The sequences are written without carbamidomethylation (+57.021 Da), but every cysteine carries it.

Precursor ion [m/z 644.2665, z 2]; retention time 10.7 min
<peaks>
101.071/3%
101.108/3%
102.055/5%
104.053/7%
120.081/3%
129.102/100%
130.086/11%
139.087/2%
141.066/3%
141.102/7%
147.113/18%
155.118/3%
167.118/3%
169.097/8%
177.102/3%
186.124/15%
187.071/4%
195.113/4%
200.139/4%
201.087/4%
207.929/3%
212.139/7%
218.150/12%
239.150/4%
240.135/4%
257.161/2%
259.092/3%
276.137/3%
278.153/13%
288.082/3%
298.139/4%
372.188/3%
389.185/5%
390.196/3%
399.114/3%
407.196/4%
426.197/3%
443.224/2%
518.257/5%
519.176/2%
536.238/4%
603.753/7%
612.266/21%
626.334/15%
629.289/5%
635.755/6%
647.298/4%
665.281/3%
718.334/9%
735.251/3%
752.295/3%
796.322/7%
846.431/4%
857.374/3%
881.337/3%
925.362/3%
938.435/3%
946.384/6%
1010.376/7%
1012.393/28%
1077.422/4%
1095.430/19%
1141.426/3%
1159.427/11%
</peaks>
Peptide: KM[Oxidation]SEMEEEMK (secure)
Mods: oxidation on M2
Monoisotopic mass: 1286.5193 Da
Share of listed intensity explained: 64%
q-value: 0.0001
Neutral mass: 1286.518 Da
Residues the ladder does not order: none
Matched peaks: 129.102 [y1-H2O] | 1012.393 [y8] | 612.266 [precursor-CH4SO^2] | 1095.430 [y9-CH4SO] | 147.113 [y1] | 278.153 [y2] | 1159.427 [y9] | 130.086 [y1-NH3] | 796.322 [y6] | 104.053 [imm M] | 212.139 [b2-CH4SO] | 1010.376 [b8] | 946.384 [b8-CH4SO] | 635.755 [precursor-NH3^2] | 102.055 [imm E] | 389.185 [y3-H2O] | 1077.422 [b9-CH4SO] | 536.238 [y4] | 407.196 [y3] | 665.281 [y5] | 881.337 [b7] | 101.108 [a1] | 925.362 [y7] | 1141.426 [b9] | 752.295 [b6] | 276.137 [b2] | 519.176 [int EMEE]

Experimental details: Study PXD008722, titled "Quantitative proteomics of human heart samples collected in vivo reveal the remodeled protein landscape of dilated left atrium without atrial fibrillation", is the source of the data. organism=Homo sapiens. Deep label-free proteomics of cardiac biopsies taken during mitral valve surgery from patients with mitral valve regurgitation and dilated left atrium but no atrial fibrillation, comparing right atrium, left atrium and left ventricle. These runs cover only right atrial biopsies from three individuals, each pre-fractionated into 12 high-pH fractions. The sample: material: right atrium biopsy; clinical group: mitral valve regurgitation; fraction: 5. Enzyme: trypsin. Instrument = Q Exactive; fragmentation = HCD.